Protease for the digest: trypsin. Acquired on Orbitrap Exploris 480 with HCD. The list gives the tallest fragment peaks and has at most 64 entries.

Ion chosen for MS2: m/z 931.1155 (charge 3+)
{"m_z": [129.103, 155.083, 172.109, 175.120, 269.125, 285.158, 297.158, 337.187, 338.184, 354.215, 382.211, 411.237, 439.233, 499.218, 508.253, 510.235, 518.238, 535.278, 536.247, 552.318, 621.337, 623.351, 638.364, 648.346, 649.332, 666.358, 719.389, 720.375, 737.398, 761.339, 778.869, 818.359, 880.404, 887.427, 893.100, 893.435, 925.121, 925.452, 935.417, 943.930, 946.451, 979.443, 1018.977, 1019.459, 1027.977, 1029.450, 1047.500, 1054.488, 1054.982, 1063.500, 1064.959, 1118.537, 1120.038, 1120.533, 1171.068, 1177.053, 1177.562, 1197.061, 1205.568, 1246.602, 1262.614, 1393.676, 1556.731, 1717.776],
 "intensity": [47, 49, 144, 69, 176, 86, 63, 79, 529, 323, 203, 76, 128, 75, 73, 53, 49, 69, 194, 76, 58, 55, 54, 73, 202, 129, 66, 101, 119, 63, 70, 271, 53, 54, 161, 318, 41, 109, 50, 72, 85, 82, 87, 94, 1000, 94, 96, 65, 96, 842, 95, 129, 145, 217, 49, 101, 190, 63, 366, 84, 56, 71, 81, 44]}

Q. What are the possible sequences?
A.
- GGPGLGNIAPAQSDYFQATKGGGHGDYR (0.99)

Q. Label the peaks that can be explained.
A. 175.120 [y1], 338.184 [y2], 510.235 [y4], 761.339 [y7], 818.359 [y8], 946.451 [y9], 1047.500 [y10], 1118.537 [y11], 1246.602 [y12], 1393.676 [y13], 1556.731 [y14], 778.869 [y14++], 943.930 [y17++], 979.443 [y18++], 1027.977 [y19++], 1063.500 [y20++], 1120.038 [y21++], 1177.053 [y22++], 1205.568 [y23++], 893.100 [y26+++], 269.125 [b4], 382.211 [b5], 439.233 [b6], 666.358 [b8], 737.398 [b9], 935.417 [y17-NH3++], 1018.977 [y19-H2O++], 1019.459 [y19-NH3++], 1054.488 [y20-H2O++], 1054.982 [y20-NH3++], 1197.061 [y23-NH3++], 536.247 [b7-NH3], 648.346 [b8-H2O], 649.332 [b8-NH3], 719.389 [b9-H2O], 720.375 [b9-NH3], 354.215 [a5], 411.237 [a6], 638.364 [a8], 925.121 [precursor-H2O+++], 925.452 [precursor-NH3+++], 155.083 [internal GP], 285.158 [internal LGN], 297.158 [internal PAQ], 499.218 [internal PAQSD], 552.318 [internal PGLGNI], 893.435 [y26+++ iso1], 1120.533 [y21++ iso1], 1177.562 [y22++ iso1]